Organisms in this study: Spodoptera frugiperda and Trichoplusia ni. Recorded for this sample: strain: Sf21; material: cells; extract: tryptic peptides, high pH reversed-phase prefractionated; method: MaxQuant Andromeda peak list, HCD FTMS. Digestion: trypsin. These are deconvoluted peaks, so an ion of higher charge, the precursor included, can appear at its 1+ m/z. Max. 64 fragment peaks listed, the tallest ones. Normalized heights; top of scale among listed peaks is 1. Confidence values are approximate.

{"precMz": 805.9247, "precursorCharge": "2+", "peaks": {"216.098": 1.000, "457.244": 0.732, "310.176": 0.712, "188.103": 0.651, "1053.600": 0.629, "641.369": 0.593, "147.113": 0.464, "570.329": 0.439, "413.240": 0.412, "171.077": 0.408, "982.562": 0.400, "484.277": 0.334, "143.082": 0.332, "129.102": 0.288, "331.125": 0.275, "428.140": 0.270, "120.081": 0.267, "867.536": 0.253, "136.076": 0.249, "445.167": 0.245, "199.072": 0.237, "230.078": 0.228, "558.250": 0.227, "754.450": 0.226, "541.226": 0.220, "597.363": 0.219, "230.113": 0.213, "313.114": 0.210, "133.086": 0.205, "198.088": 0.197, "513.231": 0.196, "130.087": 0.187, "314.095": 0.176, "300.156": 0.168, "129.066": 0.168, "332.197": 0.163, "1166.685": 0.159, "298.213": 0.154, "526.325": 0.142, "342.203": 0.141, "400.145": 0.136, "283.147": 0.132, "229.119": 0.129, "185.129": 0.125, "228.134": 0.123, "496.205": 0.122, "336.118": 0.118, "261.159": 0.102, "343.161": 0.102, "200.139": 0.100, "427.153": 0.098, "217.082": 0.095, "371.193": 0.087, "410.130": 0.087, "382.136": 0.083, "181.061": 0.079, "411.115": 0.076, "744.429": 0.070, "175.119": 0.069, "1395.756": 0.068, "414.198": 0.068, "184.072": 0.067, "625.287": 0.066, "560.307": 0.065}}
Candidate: NTDNLADLIALFYK, weak, 50%; NTDNLADIIALFYK, weak, 50%
Fragment ions (top candidate): 120.081 = imm. F; 129.102 = y1-H2O; 130.087 = y1-NH3; 136.076 = imm. Y; 147.113 = y1; 185.129 = internal LA; 188.103 = a2; 198.088 = b2-H2O; 199.072 = b2-NH3; 200.139 = internal NL-CO; 216.098 = b2; 217.082 = internal TD; 228.134 = internal NL; 229.119 = internal DL; 230.078 = internal DN; 261.159 = internal LF; 298.213 = internal LIA; 300.156 = internal LAD; 310.176 = y2; 313.114 = b3-H2O; 314.095 = b3-NH3; 331.125 = b3; 332.197 = internal ALF; 342.203 = internal DLI; 343.161 = internal DNL; 413.240 = internal LADL; 414.198 = internal DNLA; 427.153 = b4-H2O; 428.140 = b4-NH3; 445.167 = b4; 457.244 = y3; 541.226 = b5-NH3; 558.250 = b5; 570.329 = y4; 641.369 = y5; 754.450 = y6; 867.536 = y7; 982.562 = y8; 1053.600 = y9; 1166.685 = y10; 1395.756 = y12